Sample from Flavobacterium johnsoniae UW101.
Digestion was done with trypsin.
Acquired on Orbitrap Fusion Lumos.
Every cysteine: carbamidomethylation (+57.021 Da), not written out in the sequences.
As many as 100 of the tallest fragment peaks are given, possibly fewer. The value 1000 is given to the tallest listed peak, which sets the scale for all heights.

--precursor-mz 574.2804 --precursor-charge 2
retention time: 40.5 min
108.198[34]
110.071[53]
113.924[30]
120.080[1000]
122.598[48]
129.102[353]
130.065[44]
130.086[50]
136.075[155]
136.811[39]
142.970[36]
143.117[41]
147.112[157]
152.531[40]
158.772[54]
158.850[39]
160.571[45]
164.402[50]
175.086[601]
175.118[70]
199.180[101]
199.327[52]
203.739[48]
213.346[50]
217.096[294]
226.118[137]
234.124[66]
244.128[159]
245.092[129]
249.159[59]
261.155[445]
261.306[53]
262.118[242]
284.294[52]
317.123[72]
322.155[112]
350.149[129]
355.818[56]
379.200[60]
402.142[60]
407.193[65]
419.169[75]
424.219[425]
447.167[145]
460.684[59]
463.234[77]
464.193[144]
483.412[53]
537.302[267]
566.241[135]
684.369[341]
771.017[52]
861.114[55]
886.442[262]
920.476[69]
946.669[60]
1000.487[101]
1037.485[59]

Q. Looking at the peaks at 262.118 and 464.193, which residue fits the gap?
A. A difference of 202.075 is observed; it matches tryptophan (W) with oxidation, residue mass 202.074.

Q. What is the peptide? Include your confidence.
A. FNW[Oxidation]FLYNK, 0.90

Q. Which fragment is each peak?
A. imm F = 120.08 | y1-H2O+ = 129.10 | y1-NH3+ = 130.09 | imm Y = 136.08 | y1+ = 147.11 | a2+ = 234.12 | y2-NH3+ = 244.13 | b2-NH3+ = 245.09 | y2+ = 261.16 | b2+ = 262.12 | int. NW[Oxidation] = 317.12 | int. W[Oxidation]F-CO = 322.16 | int. W[Oxidation]F = 350.15 | y3-NH3+ = 407.19 | y3+ = 424.22 | b3-NH3+ = 447.17 | int. W[Oxidation]FL = 463.23 | b3+ = 464.19 | y4+ = 537.30 | y5+ = 684.37 | y6+ = 886.44 | y7+ = 1000.49